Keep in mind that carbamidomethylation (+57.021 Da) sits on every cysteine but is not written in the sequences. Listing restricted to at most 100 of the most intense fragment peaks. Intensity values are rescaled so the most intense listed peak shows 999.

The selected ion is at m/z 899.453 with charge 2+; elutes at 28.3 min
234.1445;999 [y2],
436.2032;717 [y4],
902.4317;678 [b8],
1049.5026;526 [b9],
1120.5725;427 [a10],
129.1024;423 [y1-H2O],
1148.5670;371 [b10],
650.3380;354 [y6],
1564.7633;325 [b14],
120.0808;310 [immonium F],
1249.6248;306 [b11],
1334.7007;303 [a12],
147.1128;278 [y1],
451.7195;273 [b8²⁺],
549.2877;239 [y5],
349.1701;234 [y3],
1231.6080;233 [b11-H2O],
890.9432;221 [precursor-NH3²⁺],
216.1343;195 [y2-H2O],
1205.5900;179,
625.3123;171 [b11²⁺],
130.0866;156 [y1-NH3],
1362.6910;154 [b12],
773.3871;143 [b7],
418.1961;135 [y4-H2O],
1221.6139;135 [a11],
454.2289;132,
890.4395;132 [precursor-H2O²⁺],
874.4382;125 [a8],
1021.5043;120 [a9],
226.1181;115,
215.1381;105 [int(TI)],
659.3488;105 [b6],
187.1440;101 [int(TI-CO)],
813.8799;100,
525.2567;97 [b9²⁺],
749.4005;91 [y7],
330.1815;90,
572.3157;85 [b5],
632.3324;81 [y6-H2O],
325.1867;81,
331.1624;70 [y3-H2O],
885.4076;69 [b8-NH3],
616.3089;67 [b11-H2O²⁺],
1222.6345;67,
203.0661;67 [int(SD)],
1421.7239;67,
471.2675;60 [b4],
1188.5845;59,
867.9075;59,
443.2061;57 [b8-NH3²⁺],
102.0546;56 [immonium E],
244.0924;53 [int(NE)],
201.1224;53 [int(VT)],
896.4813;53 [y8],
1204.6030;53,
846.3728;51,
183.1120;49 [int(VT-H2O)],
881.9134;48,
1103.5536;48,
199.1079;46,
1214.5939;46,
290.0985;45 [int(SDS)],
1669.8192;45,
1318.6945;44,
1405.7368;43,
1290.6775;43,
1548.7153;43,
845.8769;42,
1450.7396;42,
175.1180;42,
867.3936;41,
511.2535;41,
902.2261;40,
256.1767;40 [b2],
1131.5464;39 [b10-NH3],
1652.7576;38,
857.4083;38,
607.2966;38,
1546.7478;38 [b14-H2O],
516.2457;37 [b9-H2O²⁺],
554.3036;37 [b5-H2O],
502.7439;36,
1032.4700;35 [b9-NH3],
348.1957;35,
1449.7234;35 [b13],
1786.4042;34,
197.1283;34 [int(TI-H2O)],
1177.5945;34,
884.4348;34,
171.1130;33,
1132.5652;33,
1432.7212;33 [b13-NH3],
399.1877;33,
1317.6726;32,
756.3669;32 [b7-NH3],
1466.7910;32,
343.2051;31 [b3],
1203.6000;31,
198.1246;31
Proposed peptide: RVSQTSNEFVTISDSK (near certain, 99%)
Chemical formula: C75H124N22O29; Calculated monoisotopic mass: 1796.8905 Da; Share of listed intensity explained: 82%

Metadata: Fragmentation = HCD. Origin: chemical peptide synthesis.